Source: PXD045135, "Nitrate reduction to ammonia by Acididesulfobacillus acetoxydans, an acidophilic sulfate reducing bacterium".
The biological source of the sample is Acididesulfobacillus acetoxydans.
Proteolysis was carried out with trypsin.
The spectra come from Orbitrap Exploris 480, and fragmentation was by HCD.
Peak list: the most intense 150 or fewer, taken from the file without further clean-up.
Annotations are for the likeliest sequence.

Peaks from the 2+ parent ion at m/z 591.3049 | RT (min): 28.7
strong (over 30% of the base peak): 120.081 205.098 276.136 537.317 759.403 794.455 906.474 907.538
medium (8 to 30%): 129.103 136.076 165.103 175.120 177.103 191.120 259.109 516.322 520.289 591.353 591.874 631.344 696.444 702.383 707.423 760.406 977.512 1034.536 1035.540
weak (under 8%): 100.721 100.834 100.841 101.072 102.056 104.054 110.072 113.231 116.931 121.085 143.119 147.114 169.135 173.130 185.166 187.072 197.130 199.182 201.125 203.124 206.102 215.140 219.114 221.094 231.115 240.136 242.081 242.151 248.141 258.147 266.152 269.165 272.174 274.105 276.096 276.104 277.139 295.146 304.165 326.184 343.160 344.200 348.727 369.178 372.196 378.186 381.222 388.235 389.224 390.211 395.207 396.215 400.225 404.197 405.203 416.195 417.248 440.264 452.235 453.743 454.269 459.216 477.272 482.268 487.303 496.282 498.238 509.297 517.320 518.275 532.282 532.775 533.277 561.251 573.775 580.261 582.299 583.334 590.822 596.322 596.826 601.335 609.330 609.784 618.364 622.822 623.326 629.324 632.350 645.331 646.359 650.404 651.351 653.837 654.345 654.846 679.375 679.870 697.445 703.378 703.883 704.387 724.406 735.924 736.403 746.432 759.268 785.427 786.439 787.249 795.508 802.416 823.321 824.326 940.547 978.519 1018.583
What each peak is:
120.081	imm. F
759.403	y7
276.136	b3
205.098	b2
906.474	y8
1034.536	y10
760.406	y7 isotope
631.344	y5
702.383	y6
977.512	y9
175.120	y1
516.322	y4
1035.540	y10 isotope
177.103	a2
191.120	internal AF-CO
417.248	y3
978.519	y9 isotope
102.056	imm. E
206.102	b2 isotope
248.141	a3
632.350	y5 isotope
277.139	b3 isotope
219.114	internal AF
121.085	imm. F isotope
453.743	y8++
304.165	y2
582.299	precursor-H2O++
400.225	y3-NH3
187.072	internal AD
Best match: FGAFGADVLER (confidence 99%)
PTMs: none; Calculated monoisotopic mass: 1180.5877 Da; Mass error: +6.4 ppm; Backbone bonds with an ion: 10 of 10; Species: Acididesulfobacillus acetoxydans; Order not fixed by the main ion series: none
Probably co-isolated: FQLSGIPPAPR (2+, m/z 591.84): y2 272.174, b3 389.224, y4 440.264, b5 533.277, y5 537.317, b6 646.359, y6 650.404, y7 707.423, y8 794.455, y9 907.538